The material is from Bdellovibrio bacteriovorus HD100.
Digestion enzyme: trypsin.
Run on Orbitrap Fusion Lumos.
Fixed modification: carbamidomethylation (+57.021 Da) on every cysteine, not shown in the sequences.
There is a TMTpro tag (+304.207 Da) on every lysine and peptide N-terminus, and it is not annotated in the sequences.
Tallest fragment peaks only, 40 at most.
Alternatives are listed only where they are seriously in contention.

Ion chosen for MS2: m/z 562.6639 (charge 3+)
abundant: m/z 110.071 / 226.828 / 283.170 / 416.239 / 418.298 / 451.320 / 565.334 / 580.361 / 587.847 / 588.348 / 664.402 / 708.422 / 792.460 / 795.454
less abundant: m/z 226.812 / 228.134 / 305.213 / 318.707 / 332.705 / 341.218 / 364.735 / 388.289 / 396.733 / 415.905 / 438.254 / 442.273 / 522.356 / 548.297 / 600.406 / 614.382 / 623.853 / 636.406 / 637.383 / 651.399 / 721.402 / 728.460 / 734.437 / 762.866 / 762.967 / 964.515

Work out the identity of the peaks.
228.134	int VQ
305.213	whole tag
418.298	b1
451.320	y1
565.334	b2
580.361	y2
600.406	b3-64
636.406	a3
651.399	y3
664.402	b3
708.422	y4
728.460	b4-64
792.460	b4
795.454	y5

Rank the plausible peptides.
* LM[Oxidation]VQVSGAEK, 0.99

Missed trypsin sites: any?
Zero missed sites.